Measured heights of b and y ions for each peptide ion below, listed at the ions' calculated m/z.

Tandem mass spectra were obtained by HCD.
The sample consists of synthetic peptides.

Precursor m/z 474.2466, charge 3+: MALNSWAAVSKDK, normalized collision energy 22
147.113|2.00% [y1] 203.085|23.00% [b2]
262.140|1.00% [y2] 288.671|2.00% [y5++]
316.169|3.00% [b3] 324.190|5.00% [y6++]
359.708|4.00% [y7++] 390.235|1.00% [y3]
430.212|1.00% [b4] 452.748|2.00% [y8++]
477.267|10.00% [y4] 496.264|6.00% [y9++]
517.244|2.00% [b5] 553.285|24.00% [y10++]
576.335|8.00% [y5] 609.828|91.02% [y11++]
637.814|1.00% [b12++] 645.346|100.00% [y12++]
647.372|13.00% [y6] 703.323|2.00% [b6]
718.409|9.00% [y7] 774.360|2.00% [b7]
904.489|1.00% [y8] 991.521|2.00% [y9]

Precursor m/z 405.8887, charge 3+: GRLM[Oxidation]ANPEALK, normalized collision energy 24
147.113|5.00% [y1] 214.130|2.00% [b2]
237.628|11.00% [b4++] 260.197|2.00% [y2]
273.147|6.00% [b5++] 279.168|42.99% [y5++]
327.214|9.00% [b3] 330.168|8.00% [b6++]
331.234|8.00% [y3] 378.695|2.00% [b7++]
445.226|1.00% [y8++] 460.277|7.00% [y4]
474.249|26.00% [b4] 501.768|2.00% [y9++]
545.286|43.99% [b5] 557.329|100.00% [y5]
659.329|22.00% [b6] 671.372|6.00% [y6]
742.409|4.00% [y7] 956.462|1.00% [b9]

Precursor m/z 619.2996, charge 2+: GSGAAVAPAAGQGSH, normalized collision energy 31
156.077|20.00% [y1] 202.082|2.00% [b3]
243.109|2.00% [y2] 273.119|12.00% [b4]
300.130|6.00% [y3] 344.156|26.00% [b5]
362.672|8.00% [y8++] 428.189|2.00% [y4]
443.225|12.00% [b6] 485.210|9.00% [y5]
514.262|8.00% [b7] 556.247|10.00% [y6]
627.284|7.00% [y7] 724.337|100.00% [y8]
795.374|62.99% [y9] 894.443|24.00% [y10]
965.480|11.00% [y11]

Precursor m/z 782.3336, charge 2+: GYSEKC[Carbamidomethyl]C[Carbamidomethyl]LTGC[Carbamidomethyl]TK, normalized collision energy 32
147.113|18.99% [y1] 221.092|47.00% [b2]
248.160|39.99% [y2] 308.124|22.00% [b3]
408.191|18.01% [y3] 465.213|48.00% [y4]
564.254|37.99% [y9++] 566.260|46.00% [y5]
578.742|6.00% [b10++] 628.775|8.00% [y10++]
672.291|50.00% [y11++] 679.344|23.00% [y6]
725.292|17.00% [b6] 753.823|12.00% [y12++]
839.375|43.99% [y7] 998.407|11.00% [b8]
999.406|100.00% [y8] 1099.455|9.00% [b9]
1127.501|35.01% [y9] 1156.476|6.00% [b10]
1256.543|8.00% [y10] 1316.507|9.00% [b11]
1343.575|25.00% [y11]

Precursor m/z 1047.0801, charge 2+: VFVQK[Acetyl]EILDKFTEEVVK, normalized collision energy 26
147.113|16.00% [y1] 246.181|50.00% [y2]
247.144|23.00% [b2] 474.292|16.00% [y4]
773.419|20.00% [b6] 810.438|24.00% [b13++]
851.451|18.99% [y7] 874.477|60.99% [y14++]
874.959|100.00% [b14++] 886.503|17.00% [b7]
924.012|99.02% [y15++] 924.493|66.99% [b15++]
979.546|50.00% [y8] 1094.573|52.00% [y9]
1114.614|22.00% [b9] 1207.657|49.00% [y10]
1320.741|18.01% [y11] 1449.784|45.00% [y12]
1619.868|20.00% [b13]

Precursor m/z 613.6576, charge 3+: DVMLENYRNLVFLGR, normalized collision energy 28
215.103|25.00% [b2] 232.140|1.00% [y2]
345.224|2.00% [y3] 346.143|10.00% [b3]
459.227|2.00% [b4] 487.798|2.00% [y8++]
492.293|13.00% [y4] 569.330|4.00% [y9++]
591.361|7.00% [y5] 624.806|2.00% [b10++]
626.352|13.00% [y10++] 690.873|45.00% [y11++]
747.415|58.01% [y12++] 804.416|4.00% [b13++]
812.935|100.00% [y13++] 818.488|2.00% [y7]
1135.520|2.00% [b9] 1248.604|1.00% [b10]

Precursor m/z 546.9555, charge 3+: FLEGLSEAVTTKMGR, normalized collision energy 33
175.119|50.00% [y1] 232.140|14.00% [y2]
261.160|60.99% [b2] 347.189|11.00% [y6++]
363.181|23.00% [y3] 396.723|10.00% [y7++]
432.242|25.00% [y8++] 491.276|18.01% [y4]
496.763|18.01% [y9++] 540.279|68.02% [y10++]
592.324|37.01% [y5] 596.821|25.00% [y11++]
625.332|75.00% [y12++] 689.853|79.00% [y13++]
693.371|100.00% [y6] 746.395|18.99% [y14++]
792.440|66.02% [y7] 863.477|62.99% [y8]
992.519|27.00% [y9] 1079.551|39.99% [y10]

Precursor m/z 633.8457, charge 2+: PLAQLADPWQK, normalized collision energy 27
147.113|8.00% [y1] 211.144|37.01% [b2]
275.171|9.00% [y2] 282.181|23.00% [b3]
410.240|22.00% [b4] 461.251|3.00% [y3]
523.324|16.00% [b5] 558.303|100.00% [y4]
594.361|9.00% [b6] 673.330|12.00% [y5]
709.388|46.00% [b7] 744.367|28.00% [y6]
806.441|1.00% [b8] 857.452|22.00% [y7]
985.510|13.00% [y8] 992.520|4.00% [b9]
1056.547|47.00% [y9] 1120.579|3.00% [b10]
1169.631|7.00% [y10]

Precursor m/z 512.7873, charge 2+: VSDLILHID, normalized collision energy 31
187.108|64.01% [b2] 247.129|8.00% [y2]
302.135|52.00% [b3] 384.188|93.02% [y3]
415.219|12.00% [b4] 497.272|64.01% [y4]
610.356|47.00% [y5] 723.440|34.01% [y6]
838.467|66.99% [y7] 925.499|100.00% [y8]

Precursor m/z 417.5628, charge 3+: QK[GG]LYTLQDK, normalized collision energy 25
147.113|9.00% [y1] 186.106|2.00% [b2++]
195.603|1.00% [y3++] 242.648|4.00% [b3++]
252.145|10.00% [y4++] 262.140|22.00% [y2]
302.669|10.00% [y5++] 324.179|3.00% [b4++]
371.204|10.00% [b2] 374.703|2.00% [b5++]
384.200|4.00% [y6++] 390.198|49.00% [y3]
484.288|16.00% [b3] 503.282|87.01% [y4]
561.811|3.00% [y8++] 604.330|100.00% [y5]
647.351|7.00% [b4] 748.399|10.00% [b5]
767.393|22.00% [y6] 861.483|2.00% [b6]
880.477|10.00% [y7]

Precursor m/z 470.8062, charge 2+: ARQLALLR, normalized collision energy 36
175.119|100.00% [y1] 228.146|21.00% [b2]
270.666|4.00% [b5++] 288.203|12.00% [y2]
327.208|1.00% [b6++] 356.204|8.00% [b3]
401.287|14.00% [y3] 435.288|6.00% [y7++]
469.288|12.00% [b4] 472.324|42.99% [y4]
540.325|48.00% [b5] 585.408|36.01% [y5]
653.409|66.02% [b6] 713.467|52.00% [y6]
766.493|18.99% [b7]

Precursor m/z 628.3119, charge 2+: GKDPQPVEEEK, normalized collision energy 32
147.113|7.00% [y1] 186.124|48.00% [b2]
276.155|10.00% [y2] 301.151|70.02% [b3]
398.203|2.00% [b4] 405.198|5.00% [y3]
478.240|20.00% [y8++] 526.262|13.00% [b5]
534.241|10.00% [y4] 535.754|5.00% [y9++]
599.801|3.00% [y10++] 633.309|3.00% [y5]
722.383|3.00% [b7] 730.362|81.01% [y6]
851.426|3.00% [b8] 858.420|3.00% [y7]
955.473|100.00% [y8] 980.468|4.00% [b9]
1070.500|30.00% [y9] 1109.511|4.00% [b10]

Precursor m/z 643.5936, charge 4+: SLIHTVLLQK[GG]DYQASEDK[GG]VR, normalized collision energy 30
175.119|34.01% [y1] 201.123|31.01% [b2]
274.187|15.00% [y2] 283.147|33.01% [y6+++]
382.737|13.00% [b7++] 424.217|30.00% [y6++]
439.279|8.00% [b8++] 451.266|22.00% [b4]
516.325|29.00% [y3] 552.314|14.00% [b5]
605.297|11.00% [y9++] 631.352|62.01% [y4]
651.382|58.01% [b6] 662.810|17.00% [y10++]
681.891|9.00% [b11++] 760.395|79.98% [y5]
763.422|15.00% [b12++] 764.466|100.00% [b7]
783.879|40.99% [y11++] 847.427|93.99% [y6]
847.908|12.00% [y12++] 877.551|32.01% [b8]
904.450|23.00% [y13++] 918.464|56.98% [y7]